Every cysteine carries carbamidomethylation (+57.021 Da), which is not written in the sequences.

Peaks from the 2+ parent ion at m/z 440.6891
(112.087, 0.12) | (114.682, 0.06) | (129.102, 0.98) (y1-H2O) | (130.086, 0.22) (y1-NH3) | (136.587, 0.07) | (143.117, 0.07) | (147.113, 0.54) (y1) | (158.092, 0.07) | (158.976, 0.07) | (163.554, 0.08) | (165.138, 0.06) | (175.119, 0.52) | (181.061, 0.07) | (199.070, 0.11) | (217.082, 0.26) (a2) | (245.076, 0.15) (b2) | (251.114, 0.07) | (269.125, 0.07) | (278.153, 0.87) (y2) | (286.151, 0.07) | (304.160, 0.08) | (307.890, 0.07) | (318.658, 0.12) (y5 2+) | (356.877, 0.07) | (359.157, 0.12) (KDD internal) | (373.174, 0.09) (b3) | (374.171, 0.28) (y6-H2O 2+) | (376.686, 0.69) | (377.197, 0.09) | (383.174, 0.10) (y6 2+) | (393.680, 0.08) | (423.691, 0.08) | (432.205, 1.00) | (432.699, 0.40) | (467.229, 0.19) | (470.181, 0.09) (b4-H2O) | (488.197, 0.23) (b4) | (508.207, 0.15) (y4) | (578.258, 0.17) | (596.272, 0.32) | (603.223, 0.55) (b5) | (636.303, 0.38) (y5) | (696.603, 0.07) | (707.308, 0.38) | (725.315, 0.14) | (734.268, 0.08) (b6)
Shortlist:
* DEKDDMK	99%
PTMs: none
Formula: C34H57N9O16S
Calculated mass: 879.3644 Da
Matched intensity: 49%
Backbone bonds with an ion: 6 of 6
Protein match: Protein LLP homolog (LLPH, Q9BRT6)

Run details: Source organism: Homo sapiens. Recorded for this sample: material: cell lysate affinity pull-down. The proteins underwent trypsin digestion. Recorded with HCD fragmentation (instrument: Q Exactive Plus).